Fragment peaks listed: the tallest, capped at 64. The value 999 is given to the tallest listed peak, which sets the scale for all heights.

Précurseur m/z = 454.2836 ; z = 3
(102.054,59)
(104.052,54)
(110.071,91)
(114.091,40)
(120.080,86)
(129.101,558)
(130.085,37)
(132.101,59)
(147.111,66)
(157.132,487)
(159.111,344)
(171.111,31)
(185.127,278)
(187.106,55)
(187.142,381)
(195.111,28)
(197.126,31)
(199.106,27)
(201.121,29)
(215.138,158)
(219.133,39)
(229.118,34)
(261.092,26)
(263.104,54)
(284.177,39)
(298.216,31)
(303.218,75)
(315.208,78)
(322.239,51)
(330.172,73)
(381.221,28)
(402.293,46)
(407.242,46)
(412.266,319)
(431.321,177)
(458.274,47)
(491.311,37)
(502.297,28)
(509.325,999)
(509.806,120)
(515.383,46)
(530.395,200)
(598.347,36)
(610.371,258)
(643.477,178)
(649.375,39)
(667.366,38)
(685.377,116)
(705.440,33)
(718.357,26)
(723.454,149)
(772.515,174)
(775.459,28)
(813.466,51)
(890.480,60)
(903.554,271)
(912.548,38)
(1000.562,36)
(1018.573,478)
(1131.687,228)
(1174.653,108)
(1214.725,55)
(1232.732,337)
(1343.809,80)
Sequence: KTIDMELVKRK
ID confidence: firm, 99%
Elemental formula: C59H109N17O17S; Error: +28.0 ppm; Intensity explained: 33%; Cleavages seen: 10 of 10; Source protein: Transforming growth factor beta-1 proprotein (TGFB1, P01137); Location: 34-44; Taxon: Homo sapiens; Precursor neutral mass: 1359.829 Da
Peak annotations:
imm M: 104.052
y1-NH3: 130.085
y1: 147.111
y2: 303.218
y5++: 322.239
internal TID: 330.172
y3: 431.321
b4: 458.274
y8++: 509.806
y4: 530.395
y5: 643.477
b6: 718.357
y6: 772.515
b7-H2O: 813.466
y7: 903.554
y8-H2O: 1000.562
y8: 1018.573
y9: 1131.687
b10: 1214.725
y10: 1232.732

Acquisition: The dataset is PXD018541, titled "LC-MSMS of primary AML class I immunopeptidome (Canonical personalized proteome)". The specimen is from Homo sapiens. Experimental condition: material: leukemic blasts; clinical group: acute myeloid leukemia; extract: MHC class I peptides. The experiment did not involve protease digestion of the sample. Measurements were performed with Q Exactive HF as the instrument.